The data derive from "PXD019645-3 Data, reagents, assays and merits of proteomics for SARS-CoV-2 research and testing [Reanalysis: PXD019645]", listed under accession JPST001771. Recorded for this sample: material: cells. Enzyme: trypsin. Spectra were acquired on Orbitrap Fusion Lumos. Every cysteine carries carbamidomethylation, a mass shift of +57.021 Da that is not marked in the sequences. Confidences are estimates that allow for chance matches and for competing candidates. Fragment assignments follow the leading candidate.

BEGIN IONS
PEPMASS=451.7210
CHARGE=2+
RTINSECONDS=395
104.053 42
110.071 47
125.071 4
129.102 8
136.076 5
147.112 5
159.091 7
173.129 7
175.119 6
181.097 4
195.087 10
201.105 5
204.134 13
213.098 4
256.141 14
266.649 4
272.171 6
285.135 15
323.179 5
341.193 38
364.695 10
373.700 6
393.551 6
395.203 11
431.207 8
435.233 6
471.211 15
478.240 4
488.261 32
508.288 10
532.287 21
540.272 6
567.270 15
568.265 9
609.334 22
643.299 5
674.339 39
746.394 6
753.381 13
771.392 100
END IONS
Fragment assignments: 147.11 = y1, 204.13 = y2, 341.19 = y3, 488.26 = y4, 674.34 = y5, 771.39 = y6, 129.10 = y1-H2O, 323.18 = y3-H2O, 201.11 = a2, 195.09 = internal HG, 285.14 = internal FH, 431.21 = internal PWF, 471.21 = internal WFH, 568.27 = internal PWFH, 104.05 = M immonium, 110.07 = H immonium, 159.09 = W immonium
Peptide candidates:
1. MPWFHGK | almost certain, 99%
Mods: none
Elemental formula: C44H59N11O8S
Mass error: +0.6 ppm
Matched intensity: 67%
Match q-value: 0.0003
Neutral mass: 901.427 Da
Residues the ladder does not order: none